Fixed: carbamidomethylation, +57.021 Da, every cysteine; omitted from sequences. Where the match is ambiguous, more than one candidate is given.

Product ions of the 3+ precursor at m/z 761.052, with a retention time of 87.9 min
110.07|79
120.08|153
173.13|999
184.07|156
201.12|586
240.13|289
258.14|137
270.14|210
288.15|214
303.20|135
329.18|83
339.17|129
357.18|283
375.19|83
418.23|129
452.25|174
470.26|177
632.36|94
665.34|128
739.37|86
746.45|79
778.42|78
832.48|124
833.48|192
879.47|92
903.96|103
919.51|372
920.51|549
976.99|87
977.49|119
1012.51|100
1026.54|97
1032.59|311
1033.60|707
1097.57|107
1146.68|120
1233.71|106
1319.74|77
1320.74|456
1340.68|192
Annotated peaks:
665.34,y_6
778.42,y_7 +L
879.47,y_8 +T
1026.54,y_9 +F
1097.57,y_10 +A
1340.68,y_12 +GW
739.37,y_13^2 +H
976.99,y_18^2
1012.51,y_19^2 +A
258.14,b_3 +GTV
329.18,b_4 +A
240.13,b_3-H2O
110.07,imm H
120.08,imm F
977.49,y_18^2+i
Potential peptides:
1. GTVAFASGLHGWAFTLNTFAGR [good]
Intensity explained: 22%
Observed mass: 2280.134 Da
Residues whose order the peaks leave open: G1-V3, F5-L9, G11-W12, N17-R22
Likely co-fragmented peptide: TVSSILSSLTIDGVK/2 at m/z 760.43, with b_2 201.12, b_3 288.15, y_3 303.20, b_4 375.19, y_4 418.23, y_6 632.36, y_8 832.48, y_9 919.51, y_10 1032.59, y_13 1319.74

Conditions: Biological source: Phaffia rhodozyma. The peptides come from proteins digested with trypsin. Instrument: Q Exactive HF-X, HCD.